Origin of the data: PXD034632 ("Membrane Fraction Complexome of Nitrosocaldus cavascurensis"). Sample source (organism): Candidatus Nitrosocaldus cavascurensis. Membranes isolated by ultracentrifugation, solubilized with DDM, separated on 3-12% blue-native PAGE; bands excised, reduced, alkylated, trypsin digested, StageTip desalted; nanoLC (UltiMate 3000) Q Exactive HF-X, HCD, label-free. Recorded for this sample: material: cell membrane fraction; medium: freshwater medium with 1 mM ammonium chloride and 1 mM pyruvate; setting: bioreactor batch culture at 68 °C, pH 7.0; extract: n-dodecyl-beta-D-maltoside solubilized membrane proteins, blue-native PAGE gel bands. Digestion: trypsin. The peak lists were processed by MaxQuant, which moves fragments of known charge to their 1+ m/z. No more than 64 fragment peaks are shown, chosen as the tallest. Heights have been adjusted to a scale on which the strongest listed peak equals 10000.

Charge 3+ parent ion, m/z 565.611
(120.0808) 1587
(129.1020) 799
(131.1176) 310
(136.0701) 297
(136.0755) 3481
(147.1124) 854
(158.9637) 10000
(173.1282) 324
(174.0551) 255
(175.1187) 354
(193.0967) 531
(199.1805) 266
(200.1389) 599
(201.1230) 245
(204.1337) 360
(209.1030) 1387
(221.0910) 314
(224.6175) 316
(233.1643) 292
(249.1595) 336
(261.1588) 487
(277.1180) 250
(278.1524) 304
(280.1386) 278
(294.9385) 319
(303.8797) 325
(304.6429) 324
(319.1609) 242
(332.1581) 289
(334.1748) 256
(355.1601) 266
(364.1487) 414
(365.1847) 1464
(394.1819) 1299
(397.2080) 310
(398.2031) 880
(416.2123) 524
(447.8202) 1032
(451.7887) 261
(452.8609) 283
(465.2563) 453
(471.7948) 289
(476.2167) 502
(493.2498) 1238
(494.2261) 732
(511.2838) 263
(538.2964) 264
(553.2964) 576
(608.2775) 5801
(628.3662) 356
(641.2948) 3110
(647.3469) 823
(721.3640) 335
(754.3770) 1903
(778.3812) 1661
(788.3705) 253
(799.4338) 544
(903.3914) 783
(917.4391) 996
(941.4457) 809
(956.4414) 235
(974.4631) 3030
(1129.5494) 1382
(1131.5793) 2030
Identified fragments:
mz,ion
147.1124,y1
278.1524,y2
365.1847,y3
494.2261,y4
641.2948,y5
754.3770,y6
917.4391,y7
974.4631,y8
209.1030,b2
280.1386,b3
394.1819,b4
493.2498,b5
608.2775,b6
304.6429,b6++
721.3640,b7
778.3812,b8
941.4457,b9
129.1020,y1-H2O
476.2167,y4-H2O
465.2563,a5
193.0967,int GY-CO
221.0910,int GY
233.1643,int LF-CO
261.1588,int LF
277.1180,int FE
334.1748,int IGY
364.1487,int FES
120.0808,imm. F
136.0755,imm. Y
Peptide call: HAANVDIGYLFESMK, probability 0.99
Explained intensity: 57%; Protein match: Protein-disulfide isomerase (NCAV_1309, A0A2K5AS67); Taxon: Candidatus Nitrosocaldus; Measured neutral mass: 1693.811 Da